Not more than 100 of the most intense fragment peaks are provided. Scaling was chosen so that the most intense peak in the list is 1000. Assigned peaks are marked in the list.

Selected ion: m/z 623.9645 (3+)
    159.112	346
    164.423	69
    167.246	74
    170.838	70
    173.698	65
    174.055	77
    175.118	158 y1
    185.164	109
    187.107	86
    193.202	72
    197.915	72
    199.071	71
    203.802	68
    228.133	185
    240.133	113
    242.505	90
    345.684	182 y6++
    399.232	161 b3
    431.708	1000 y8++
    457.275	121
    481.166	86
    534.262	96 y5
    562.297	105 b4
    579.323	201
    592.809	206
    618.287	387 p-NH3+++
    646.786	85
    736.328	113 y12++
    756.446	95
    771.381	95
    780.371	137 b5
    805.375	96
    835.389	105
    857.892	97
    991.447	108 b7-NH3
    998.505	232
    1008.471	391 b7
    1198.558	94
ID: RIEYW(+31.99)IDGDRGSQSR
Posterior probability: 90%
Mods: dioxidation on W5; Theoretical neutral mass: 1868.8765 Da; Precursor error: -2.6 ppm; Explained intensity: 48%; Protein match: 4Fe-4S ferredoxin, iron-sulfur binding domain protein (Fjoh_2539, A5FGW2); Position in protein: 126-140; Stretches of unproven order: R1-E3, I6-D7, G8-D9, G11-S14

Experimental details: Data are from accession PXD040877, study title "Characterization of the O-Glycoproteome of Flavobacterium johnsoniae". The origin of the sample is Flavobacterium johnsoniae UW101. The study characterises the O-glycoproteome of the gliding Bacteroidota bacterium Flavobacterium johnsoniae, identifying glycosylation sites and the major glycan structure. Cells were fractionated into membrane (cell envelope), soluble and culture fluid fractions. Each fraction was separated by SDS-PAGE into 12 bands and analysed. Recorded for this sample: strain: UW101; extract: SDS-PAGE gel bands, trypsin digest. Peptides were generated by digestion with trypsin. Spectra from Orbitrap Fusion Lumos.